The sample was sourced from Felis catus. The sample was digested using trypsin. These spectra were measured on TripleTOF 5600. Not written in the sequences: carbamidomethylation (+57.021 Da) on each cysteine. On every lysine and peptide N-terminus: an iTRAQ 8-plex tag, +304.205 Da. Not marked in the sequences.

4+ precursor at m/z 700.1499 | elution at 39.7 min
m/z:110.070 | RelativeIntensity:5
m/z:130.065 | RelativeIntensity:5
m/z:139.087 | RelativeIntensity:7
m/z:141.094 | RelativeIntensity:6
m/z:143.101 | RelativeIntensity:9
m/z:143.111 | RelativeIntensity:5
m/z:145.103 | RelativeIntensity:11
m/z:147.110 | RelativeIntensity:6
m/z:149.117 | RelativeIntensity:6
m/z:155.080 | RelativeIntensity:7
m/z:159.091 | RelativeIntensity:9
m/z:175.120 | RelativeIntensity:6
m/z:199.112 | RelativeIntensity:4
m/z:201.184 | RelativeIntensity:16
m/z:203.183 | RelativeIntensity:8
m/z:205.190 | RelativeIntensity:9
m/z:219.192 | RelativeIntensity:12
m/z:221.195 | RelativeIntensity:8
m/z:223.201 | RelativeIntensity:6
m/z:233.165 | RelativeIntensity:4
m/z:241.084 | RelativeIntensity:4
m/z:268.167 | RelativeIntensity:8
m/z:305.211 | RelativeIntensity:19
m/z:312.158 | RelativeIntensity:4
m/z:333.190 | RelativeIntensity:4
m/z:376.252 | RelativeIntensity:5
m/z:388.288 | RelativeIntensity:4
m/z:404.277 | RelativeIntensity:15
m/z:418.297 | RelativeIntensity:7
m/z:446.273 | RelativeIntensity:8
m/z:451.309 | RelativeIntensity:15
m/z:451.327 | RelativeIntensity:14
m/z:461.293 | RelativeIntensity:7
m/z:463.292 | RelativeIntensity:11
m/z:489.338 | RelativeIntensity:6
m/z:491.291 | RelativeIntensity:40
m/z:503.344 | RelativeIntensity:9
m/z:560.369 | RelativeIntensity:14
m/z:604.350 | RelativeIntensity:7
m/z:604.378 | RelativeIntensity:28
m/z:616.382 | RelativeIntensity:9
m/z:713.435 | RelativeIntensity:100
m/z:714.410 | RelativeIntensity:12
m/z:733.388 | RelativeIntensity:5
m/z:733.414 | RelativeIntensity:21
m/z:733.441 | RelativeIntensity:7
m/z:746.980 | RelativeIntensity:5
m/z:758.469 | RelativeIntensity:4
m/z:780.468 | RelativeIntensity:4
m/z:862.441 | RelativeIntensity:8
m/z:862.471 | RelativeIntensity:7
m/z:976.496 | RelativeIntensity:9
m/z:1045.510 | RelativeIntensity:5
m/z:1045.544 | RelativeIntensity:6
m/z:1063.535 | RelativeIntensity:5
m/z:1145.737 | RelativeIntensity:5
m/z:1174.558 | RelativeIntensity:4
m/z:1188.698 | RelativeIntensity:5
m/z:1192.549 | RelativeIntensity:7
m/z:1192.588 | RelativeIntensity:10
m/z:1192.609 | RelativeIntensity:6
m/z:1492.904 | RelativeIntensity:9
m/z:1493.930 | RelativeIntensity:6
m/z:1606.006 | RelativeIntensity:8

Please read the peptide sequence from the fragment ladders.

A neutral mass of 2796.570 Da follows from the precursor at m/z 700.1499 with charge 4+.

y ions read from the C-terminal end; the starting point is water plus a proton (19.018):
y1 175.120: +156.102 = R
y3 333.190: +158.070 = a mass that would fit A + S, or G + T
y4 446.273: +113.083 = L/I
y6 616.382: +170.109 = a mass that would fit A + V, or G + L/I
y7 713.435: +97.053 = P
y8 1145.737: +432.302 = K(+304.21)
y ion 1492.904: +347.167 = an unresolved gap
y ion 1606.006: +113.102 = L/I
The last y ion falls 1191.57 short of MH+, which corresponds to an unresolved gap

Beginning at a proton (1.007), read the b ions from the N-terminus:
b1 491.291: +490.284 = W with the terminal +304.21
b2 604.378: +113.087 = L/I
b3 733.414: +129.036 = E
b4 862.471: +129.057 = E
b5 976.496: +114.025 = N
b6 1063.535: +87.039 = S
b7 1192.588: +129.053 = E

What the steps support is WLEENSEL<gap 347.167>KP<gap 170.109>L<gap 158.070>R; they leave the rest open. I and L are not distinguished.

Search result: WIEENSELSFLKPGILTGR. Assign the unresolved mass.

The gap of 347.167 is SFL, calculated 347.185.
The gap of 170.109 is GI, calculated 170.106.
The gap of 158.070 is TG, calculated 158.069.
The peptide's calculated mass is 2796.564 Da.

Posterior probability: 0.99
Explained peaks: 159.091 is Imm-W | 175.120 is y1 | 268.167 is internal PGI | 305.211 is whole tag | 333.190 is y3 | 446.273 is y4 | 463.292 is a1 | 491.291 is b1 | 604.378 is b2 | 616.382 is y6 | 713.435 is y7 | 733.414 is b3 | 862.471 is b4 | 976.496 is b5 | 1045.510 is b6-H2O | 1063.535 is b6 | 1145.737 is y8 | 1174.558 is b7-H2O | 1192.588 is b7 | 1492.904 is y11 | 1606.006 is y12